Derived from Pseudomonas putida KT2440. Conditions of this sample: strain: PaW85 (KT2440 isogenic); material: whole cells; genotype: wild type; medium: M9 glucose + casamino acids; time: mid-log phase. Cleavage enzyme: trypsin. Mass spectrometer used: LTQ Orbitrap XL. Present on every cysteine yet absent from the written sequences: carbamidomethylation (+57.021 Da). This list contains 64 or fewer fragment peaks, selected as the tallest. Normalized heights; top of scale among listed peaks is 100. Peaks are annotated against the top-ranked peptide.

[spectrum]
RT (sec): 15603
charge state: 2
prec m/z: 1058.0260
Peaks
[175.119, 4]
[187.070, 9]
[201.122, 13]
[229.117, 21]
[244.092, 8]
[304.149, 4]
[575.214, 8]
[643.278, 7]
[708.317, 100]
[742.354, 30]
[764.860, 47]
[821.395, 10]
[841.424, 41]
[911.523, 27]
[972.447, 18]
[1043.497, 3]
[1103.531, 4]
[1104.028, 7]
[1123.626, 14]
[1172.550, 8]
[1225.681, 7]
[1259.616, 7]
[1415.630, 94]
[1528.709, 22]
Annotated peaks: 1415.630 -> b13, 841.424 -> b8, 742.354 -> b7, 1528.709 -> b14, 229.117 -> DL internal, 972.447 -> b9, 201.122 -> DL-28 internal, 187.070 -> y2-18, 244.092 -> EN internal, 1172.550 -> b11, 304.149 -> y3, 1043.497 -> b10
Proposed sequence: VDGEDLLVMAENEILAVVEG
Est. probability: 0.90
PTMs: none
Chemical formula: C91H151N21O34S
Precursor mass error: -3.7 ppm
Matched intensity: 53%
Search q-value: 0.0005
Source protein: Co-chaperonin GroES (groES, Q88N56)
Residues: 78-97
Protein's organism: Pseudomonas putida
Measured neutral mass: 2114.037 Da
Residues the ladder does not order: V1-L7, N12-E13, L15-V17, V18-G20